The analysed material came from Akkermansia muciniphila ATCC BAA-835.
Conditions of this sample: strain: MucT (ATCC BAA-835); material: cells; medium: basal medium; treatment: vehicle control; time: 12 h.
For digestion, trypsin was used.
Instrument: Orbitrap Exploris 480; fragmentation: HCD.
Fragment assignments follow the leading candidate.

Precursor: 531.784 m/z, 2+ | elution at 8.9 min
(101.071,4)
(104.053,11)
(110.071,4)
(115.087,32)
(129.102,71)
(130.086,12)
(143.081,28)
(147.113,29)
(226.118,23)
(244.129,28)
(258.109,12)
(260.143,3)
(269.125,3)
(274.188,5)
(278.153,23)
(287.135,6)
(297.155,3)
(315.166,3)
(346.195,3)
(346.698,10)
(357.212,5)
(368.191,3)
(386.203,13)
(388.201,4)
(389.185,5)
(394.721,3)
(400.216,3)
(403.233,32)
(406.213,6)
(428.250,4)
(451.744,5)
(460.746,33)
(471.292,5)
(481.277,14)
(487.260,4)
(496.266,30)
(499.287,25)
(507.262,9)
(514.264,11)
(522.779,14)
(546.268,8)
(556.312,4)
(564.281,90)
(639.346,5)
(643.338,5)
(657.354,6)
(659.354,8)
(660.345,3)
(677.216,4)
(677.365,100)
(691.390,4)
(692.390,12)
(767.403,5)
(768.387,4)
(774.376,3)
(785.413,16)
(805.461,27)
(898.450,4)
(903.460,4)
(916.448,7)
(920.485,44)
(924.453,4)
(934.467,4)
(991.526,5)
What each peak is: y1 147.113, y2 278.153, y3 406.213, y4 507.262, y5 564.281, y6 677.365, y7 805.461, y7++ 403.233, y8 920.485, y8++ 460.746, y9 991.526, y9++ 496.266, b2 143.081, b3 258.109, b4 386.203, b5 499.287, b6 556.312, b7 657.354, b8 785.413, b9 916.448, y1-H2O 129.102, y1-NH3 130.086, y2-H2O 260.143, y3-H2O 388.201, y3-NH3 389.185, y5-H2O 546.268, y6-H2O 659.354, y6-NH3 660.345, y7-NH3++ 394.721, y8-NH3 903.460, y8-H2O++ 451.744, y9-H2O++ 487.260, b4-H2O 368.191, b5-H2O 481.277, b7-H2O 639.346, b8-H2O 767.403, b8-NH3 768.387, b9-H2O 898.450, a2 115.087, a5 471.292, precursor-H2O++ 522.779, internal DK 244.129, internal GTQ-H2O 269.125, internal GTQ 287.135, internal ADK 315.166, internal DKL 357.212, internal LGTQ 400.216, internal ADKL 428.250, imm. Q 101.071, imm. M 104.053
Call: AADKLGTQMK - 0.99
Chemical formula: C44H79N13O15S; Cleavages seen: 9 of 9; Precursor neutral mass: 1061.553 Da